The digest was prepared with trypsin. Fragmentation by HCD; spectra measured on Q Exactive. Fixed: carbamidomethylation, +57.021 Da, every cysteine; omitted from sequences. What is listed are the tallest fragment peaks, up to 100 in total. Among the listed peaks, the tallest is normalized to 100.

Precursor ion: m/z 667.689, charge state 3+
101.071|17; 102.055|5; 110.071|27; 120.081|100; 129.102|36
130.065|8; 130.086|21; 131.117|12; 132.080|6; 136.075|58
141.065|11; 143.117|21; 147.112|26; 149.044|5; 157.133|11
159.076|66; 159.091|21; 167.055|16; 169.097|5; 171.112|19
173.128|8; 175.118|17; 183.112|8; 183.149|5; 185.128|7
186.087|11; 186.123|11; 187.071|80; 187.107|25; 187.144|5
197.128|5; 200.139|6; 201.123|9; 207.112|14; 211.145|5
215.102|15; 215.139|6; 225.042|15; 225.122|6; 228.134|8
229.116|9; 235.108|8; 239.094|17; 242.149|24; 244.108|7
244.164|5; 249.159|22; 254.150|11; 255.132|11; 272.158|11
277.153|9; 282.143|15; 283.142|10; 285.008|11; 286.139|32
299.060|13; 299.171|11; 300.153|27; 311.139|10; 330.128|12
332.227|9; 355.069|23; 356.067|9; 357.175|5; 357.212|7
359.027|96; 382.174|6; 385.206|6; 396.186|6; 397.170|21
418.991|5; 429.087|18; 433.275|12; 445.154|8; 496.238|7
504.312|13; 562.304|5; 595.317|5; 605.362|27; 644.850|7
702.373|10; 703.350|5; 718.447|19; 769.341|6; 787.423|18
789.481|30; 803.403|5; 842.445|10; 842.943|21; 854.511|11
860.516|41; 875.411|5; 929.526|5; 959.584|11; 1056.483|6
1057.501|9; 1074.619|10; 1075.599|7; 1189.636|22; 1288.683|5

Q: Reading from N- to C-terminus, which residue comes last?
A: It is lysine (K).

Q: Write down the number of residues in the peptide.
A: 20 amino acid residues.

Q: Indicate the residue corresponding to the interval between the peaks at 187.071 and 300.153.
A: The spacing comes out at 113.082. That corresponds to leucine or isoleucine (L/I), residue mass 113.084.

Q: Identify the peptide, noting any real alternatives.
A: DALQGLDVDDVAALTATGKK
How sure: secure, 99%

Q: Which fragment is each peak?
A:
147.112	y1
332.227	y3
433.275	y4
504.312	y5
605.362	y6
718.447	y7
789.481	y8
860.516	y9
959.584	y10
1074.619	y11
1189.636	y12
595.317	y12 2+
644.850	y13 2+
702.373	y14 2+
787.423	y16 2+
187.071	b2
300.153	b3
129.102	y1-H2O
130.086	y1-NH3
842.445	y17-H2O 2+
842.943	y17-NH3 2+
282.143	b3-H2O
159.076	a2
272.158	a3
242.149	internal-VAA
286.139	internal-GLD
299.171	internal-LQG
330.128	internal-DVD
357.175	internal-DVAA
357.212	internal-AALT
385.206	internal-GLDV
445.154	internal-DVDD
101.071	imm(Q)